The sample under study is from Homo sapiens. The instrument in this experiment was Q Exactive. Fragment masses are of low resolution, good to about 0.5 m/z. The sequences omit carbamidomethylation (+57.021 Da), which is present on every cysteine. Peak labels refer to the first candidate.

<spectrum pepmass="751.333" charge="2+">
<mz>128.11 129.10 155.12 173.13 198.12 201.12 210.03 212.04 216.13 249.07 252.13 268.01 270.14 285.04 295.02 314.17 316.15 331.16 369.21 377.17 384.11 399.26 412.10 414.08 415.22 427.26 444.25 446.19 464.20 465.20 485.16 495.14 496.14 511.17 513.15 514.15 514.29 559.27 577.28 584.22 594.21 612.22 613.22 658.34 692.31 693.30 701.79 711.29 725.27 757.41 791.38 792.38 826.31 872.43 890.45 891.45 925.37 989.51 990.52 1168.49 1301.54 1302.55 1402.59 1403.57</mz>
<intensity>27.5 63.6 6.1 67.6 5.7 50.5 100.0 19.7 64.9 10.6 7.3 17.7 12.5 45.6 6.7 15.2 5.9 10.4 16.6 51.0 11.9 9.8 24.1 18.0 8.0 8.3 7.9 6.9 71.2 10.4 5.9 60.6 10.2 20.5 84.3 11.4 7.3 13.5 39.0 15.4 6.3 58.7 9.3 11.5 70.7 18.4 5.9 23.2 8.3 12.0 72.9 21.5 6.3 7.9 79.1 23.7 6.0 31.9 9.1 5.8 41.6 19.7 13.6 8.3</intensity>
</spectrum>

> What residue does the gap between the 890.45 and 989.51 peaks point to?
The gap equals 99.06 and corresponds to valine (V), which has a residue mass of 99.07.

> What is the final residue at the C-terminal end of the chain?
Lysine (K)

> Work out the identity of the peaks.
129.10 b2 | 399.26 b5 | 464.20 y4-H3PO4 | 465.20 y4-H3PO4 13C | 485.16 a6 | 495.14 y7 2+ or b6-H2O | 513.15 b6 | 514.15 b6 13C | 594.21 b7-H2O | 612.22 b7 | 613.22 b7 13C | 692.31 y5-NH3 | 693.30 y5-NH3 13C | 872.43 y6-H2O | 890.45 y6 | 989.51 y7 | 990.52 y7 13C

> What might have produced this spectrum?
GAAKANVT(+79.97)FHT(+79.97)PK
ID confidence: 95%
Not ruled out: nothing close

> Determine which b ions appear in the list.
b2, b5, b6 and b7.

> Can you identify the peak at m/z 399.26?
That's b5 at m/z 399.26, in other words the first 5 residues (GAAKA), charge 1+.